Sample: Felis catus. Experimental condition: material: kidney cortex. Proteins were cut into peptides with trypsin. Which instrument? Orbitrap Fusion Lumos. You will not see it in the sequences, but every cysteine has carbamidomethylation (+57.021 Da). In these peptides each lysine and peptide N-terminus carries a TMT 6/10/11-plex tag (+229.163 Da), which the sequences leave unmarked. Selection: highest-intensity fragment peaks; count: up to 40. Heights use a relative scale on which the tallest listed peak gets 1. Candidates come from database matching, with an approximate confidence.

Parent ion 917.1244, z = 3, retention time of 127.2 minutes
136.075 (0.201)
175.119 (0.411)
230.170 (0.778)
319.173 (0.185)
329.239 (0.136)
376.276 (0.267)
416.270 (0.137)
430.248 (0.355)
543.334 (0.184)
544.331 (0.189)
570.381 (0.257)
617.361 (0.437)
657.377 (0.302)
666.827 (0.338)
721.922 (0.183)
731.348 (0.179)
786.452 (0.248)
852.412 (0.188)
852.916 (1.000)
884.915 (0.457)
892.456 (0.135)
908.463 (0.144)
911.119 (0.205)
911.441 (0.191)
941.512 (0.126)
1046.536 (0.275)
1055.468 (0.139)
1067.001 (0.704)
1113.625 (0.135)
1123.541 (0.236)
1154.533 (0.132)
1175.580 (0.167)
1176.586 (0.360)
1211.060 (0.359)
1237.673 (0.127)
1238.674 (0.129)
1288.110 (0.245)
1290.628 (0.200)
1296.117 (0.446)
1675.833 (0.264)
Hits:
1) VSQLEMELEEERNNSDLLSER (confident)
Modifications: only the fixed ones; Molecular formula: C110[13C]4H190N31[15N]O44S; Protein match: Myosin tail domain-containing protein (CGNL1, A0ABI7Y6B5); Residues: 1062-1082; Protein's organism: Felis catus; Order not shown by the fragments: L4-E5, M6-E7, L8-E9, E11-D16, L18-E20
Peak identities: 175.119 (y1 +R), 617.361 (y5), 666.827 (y11++), 731.348 (y12++ +E), 852.412 (y14++ +LE), 1211.060 (y20++), 329.239 (b1 +V), 416.270 (b2 +S), 544.331 (b3 +Q), 786.452 (b5 +LE), 1046.536 (b7 +ME), 1067.001 (b16++), 1123.541 (b17++ +L), 1288.110 (b20++ +LSE), 911.119 (prec-H2O+++), 911.441 (prec-NH3+++), 230.170 (cleaved tag)